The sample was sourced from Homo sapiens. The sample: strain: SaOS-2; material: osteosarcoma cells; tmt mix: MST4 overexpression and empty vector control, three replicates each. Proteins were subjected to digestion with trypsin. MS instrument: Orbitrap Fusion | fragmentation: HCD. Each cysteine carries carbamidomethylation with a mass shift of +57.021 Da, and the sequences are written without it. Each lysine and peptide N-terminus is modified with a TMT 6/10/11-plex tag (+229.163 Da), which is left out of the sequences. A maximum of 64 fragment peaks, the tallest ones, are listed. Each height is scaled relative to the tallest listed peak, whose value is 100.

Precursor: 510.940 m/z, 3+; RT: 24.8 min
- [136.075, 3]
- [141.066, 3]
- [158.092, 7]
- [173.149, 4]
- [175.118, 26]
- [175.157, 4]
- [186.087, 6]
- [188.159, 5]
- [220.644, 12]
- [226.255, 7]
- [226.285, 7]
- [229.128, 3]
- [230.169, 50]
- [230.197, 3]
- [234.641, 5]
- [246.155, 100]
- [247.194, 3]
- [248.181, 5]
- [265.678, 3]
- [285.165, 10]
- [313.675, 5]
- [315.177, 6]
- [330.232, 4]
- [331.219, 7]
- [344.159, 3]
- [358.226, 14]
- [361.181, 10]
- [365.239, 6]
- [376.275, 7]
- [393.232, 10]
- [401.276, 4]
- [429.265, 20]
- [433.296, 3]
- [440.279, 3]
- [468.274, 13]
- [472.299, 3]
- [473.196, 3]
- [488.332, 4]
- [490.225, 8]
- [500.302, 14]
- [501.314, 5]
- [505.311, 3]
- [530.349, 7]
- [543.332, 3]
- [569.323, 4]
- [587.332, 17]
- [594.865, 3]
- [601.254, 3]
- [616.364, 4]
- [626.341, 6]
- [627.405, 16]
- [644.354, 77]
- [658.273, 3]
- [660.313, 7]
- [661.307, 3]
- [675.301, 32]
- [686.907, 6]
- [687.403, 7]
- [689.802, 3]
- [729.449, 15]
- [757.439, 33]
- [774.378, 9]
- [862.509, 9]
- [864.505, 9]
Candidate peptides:
* QAASGLVGQEN(+0.98)AR (99%)
Chemical formula: C60[13C]4H108N19[15N]O23
Calculated monoisotopic mass: 1529.8001 Da
Share of listed intensity explained: 66%
Bond coverage: 11 of 12
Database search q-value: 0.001
Source protein: RuvB-like 1 (RUVBL1, Q9Y265)
Location: 34-46
Observed mass: 1529.798 Da
Order not shown by the fragments: G8-Q9
Peak assignments:
158.092 y1-NH3+
175.118 y1+
186.087 int GQ
229.128 y2-NH3+
230.169 tag ion
246.155 y2+
330.232 a1+
344.159 y3-NH3+
358.226 b1+
361.181 y3+
429.265 b2+
473.196 y4-NH3+
490.225 y4+
500.302 b3+
569.323 b4-H2O+
587.332 b4+
601.254 y5-NH3+
616.364 a5+
626.341 b5-H2O+
644.354 b5+
658.273 y6-NH3+
675.301 y6+
757.439 b6+
774.378 y7+